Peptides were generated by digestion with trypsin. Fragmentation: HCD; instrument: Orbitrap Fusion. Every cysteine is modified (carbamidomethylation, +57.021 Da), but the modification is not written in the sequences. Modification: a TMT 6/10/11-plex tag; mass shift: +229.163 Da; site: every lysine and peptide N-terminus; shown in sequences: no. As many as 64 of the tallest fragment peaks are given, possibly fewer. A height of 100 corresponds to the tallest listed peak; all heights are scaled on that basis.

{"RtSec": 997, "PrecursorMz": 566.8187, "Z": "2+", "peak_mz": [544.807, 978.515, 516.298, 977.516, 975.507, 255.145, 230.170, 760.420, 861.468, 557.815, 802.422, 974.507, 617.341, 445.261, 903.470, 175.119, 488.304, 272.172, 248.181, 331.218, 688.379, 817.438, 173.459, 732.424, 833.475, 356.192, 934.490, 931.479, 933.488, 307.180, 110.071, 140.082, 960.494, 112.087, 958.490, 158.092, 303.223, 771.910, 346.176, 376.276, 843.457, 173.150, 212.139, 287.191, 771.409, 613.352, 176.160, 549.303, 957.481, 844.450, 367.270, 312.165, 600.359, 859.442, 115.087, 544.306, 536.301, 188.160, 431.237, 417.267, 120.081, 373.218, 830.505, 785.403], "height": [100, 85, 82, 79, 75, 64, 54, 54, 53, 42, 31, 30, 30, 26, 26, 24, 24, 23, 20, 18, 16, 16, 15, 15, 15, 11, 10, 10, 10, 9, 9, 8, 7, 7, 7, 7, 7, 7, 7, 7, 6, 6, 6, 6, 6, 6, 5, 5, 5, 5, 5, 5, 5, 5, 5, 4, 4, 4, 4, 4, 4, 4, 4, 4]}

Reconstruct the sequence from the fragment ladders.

Charge 2+ and m/z 566.8187 put the neutral mass of the precursor at 1131.623 Da.

y series, read from the C-terminus, beginning at water plus a proton (19.018):
y1 175.119: +156.101 = R
y2 272.172: +97.053 = P
y3 373.218: +101.046 = T
y5 617.341: +244.123 = tentatively F + P, or L/I + M, order unknown
y6 688.379: +71.038 = A
y7 802.422: +114.043 = N
From the end of the y ladder to the whole peptide (MH+): 330.21 = T with the terminal +229.16

b series, reading in from the N-terminus, initial value a proton (1.007):
b1 331.218: +330.211 = T with the terminal +229.16
b2 445.261: +114.043 = N
b3 516.298: +71.037 = A
b4 613.352: +97.054 = P
b5 760.420: +147.068 = F
b6 861.468: +101.048 = T
From: last b ion; to: whole peptide (MH+ - H2O); difference: 253.15 = tentatively P + R, order unknown

So the match is TNAPFTPR, and its mass works out to 1131.624 Da.

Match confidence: 99%
Peaks accounted for: Imm-R-NH3 = 112.09, Imm-F = 120.08, y1-NH3 = 158.09, y1 = 175.12, whole tag = 230.17, y2-NH3 = 255.15, y2 = 272.17, a1 = 303.22, b1 = 331.22, int. PFT = 346.18, y3-NH3 = 356.19, y3 = 373.22, a2 = 417.27, b2 = 445.26, a3 = 488.30, b3 = 516.30, prec-H2O++ = 557.82, b4 = 613.35, y5 = 617.34, y6 = 688.38, a5 = 732.42, b5 = 760.42, y7-NH3 = 785.40, y7 = 802.42, a6 = 833.48, b6-H2O = 843.46, b6 = 861.47